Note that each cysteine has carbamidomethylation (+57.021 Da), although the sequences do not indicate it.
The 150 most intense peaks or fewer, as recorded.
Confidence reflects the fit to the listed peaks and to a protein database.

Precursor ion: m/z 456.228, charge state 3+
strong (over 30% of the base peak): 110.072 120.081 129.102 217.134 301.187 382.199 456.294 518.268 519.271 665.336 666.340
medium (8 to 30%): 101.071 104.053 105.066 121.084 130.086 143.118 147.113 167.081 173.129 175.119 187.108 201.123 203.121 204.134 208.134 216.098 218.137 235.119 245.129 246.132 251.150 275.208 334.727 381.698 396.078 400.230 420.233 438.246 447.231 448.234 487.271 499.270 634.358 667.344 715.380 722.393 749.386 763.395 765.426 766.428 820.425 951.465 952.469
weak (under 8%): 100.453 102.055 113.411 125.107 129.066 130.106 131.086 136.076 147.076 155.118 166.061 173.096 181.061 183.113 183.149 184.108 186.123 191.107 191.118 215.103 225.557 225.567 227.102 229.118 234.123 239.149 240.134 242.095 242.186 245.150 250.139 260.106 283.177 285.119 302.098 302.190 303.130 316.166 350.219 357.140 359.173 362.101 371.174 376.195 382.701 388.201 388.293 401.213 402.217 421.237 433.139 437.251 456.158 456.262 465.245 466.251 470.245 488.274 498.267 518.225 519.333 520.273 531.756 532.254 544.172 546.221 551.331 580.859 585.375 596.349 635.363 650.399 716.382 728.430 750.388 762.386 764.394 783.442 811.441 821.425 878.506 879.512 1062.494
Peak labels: y1 = 147.113; y2 = 275.208; y3 = 388.293; y4 = 519.333; y5 = 634.358; y6 = 749.386; y7 = 820.425; y8 = 951.465; b2 = 201.123; y1-H2O = 129.102; y1-NH3 = 130.086; y9-NH3 = 1062.494; y9-NH3^2 = 531.756; b2-H2O = 183.113; a2 = 173.129; Imm-Q = 101.071; Imm-M = 104.053; y1-H2O isotope = 130.106; y9-NH3^2 isotope = 532.254; y5 isotope = 635.363; y6 isotope = 750.388; y7 isotope = 821.425; y8 isotope = 952.469
ID: LSSQMADDMLKK - almost certain
Elemental formula: C56H99N15O20S2; Calculated monoisotopic mass: 1365.6632 Da; Explained intensity: 19%; Bond coverage: 9 of 11; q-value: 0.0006; Organism: Mus musculus; Precursor neutral mass: 1365.662 Da; Stretches of unproven order: L1-S2, S3-Q4

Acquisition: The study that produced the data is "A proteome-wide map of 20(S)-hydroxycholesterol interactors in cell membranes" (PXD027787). The sample derives from Mus musculus. Sample conditions: strain: NIH3T3; material: cell lysate; extract: biotinylated 20(S)-hydroxycholesterol probe pulldown. Proteolysis was carried out with trypsin. Fragmentation was carried out by HCD.